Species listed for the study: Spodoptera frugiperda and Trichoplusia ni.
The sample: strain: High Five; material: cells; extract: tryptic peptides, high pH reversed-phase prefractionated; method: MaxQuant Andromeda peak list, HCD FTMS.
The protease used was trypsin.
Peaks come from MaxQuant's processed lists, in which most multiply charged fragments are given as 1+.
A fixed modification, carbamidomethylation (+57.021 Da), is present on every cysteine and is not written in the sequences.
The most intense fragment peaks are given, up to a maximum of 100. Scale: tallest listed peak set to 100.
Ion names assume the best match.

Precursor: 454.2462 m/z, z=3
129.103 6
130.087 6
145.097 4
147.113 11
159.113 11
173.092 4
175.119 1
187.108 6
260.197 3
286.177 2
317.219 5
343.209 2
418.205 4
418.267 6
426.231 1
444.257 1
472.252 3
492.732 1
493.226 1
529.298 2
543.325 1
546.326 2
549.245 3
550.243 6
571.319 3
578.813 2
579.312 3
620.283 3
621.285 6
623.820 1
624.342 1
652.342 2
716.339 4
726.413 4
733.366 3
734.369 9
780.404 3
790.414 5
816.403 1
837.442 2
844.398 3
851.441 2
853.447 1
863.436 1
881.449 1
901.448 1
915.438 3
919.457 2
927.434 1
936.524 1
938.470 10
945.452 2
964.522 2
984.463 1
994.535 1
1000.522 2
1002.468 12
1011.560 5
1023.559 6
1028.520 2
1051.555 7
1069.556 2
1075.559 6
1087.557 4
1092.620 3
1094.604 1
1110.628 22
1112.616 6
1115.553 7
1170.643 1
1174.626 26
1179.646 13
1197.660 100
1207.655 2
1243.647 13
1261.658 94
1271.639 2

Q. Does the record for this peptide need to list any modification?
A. The answer is yes: oxidation on M7.

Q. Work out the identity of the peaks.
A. 129.10: y1-H2O; 130.09: y1-NH3; 147.11: y1; 159.11: y3 2+; 187.11: b2; 260.20: y2; 286.18: b3; 317.22: y3; 343.21: int SVR; 418.27: y4; 472.25: int SVRE; 529.30: y5-NH3; 543.33: a5; 546.33: y5; 571.32: b5; 578.81: y10-H2O 2+; 726.41: y7-CH4SO; 790.41: y7; 901.45: y8-H2O; 919.46: y8; 1011.56: y9-CH4SO; 1075.56: y9; 1110.63: y10-CH4SO; 1174.63: y10; 1197.66: y11-CH4SO; 1243.65: y11-H2O; 1261.66: y11

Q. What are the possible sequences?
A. VSVREPM[Oxidation]QTGIK
Estimated confidence: very high, 99%